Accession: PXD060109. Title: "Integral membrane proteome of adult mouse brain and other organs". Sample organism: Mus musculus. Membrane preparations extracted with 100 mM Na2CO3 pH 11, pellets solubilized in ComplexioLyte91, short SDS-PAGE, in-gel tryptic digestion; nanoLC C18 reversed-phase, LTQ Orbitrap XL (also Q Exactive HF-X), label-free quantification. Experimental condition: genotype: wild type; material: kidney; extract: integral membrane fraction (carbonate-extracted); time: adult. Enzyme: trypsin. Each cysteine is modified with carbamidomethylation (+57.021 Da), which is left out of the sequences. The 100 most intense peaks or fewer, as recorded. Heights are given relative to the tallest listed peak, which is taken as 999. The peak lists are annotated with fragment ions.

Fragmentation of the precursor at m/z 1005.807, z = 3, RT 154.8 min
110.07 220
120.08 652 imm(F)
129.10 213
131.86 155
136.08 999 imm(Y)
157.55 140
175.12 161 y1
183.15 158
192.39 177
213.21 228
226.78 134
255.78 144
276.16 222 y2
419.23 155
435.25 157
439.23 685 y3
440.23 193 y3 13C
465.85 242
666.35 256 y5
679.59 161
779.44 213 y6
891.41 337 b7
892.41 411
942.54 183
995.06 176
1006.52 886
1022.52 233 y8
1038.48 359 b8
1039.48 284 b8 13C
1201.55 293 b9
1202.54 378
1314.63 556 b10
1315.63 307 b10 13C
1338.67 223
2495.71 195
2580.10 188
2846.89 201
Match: RGFQCLEFYLYNSGSGNDQLNIYTR, 0.90
Modifications: only the fixed ones | Formula: C133H195N37O42S | Cleavages seen: 10 of 24 | Order taken from the database: R1-E7, Y11-N17, D18-Q19, N21-I22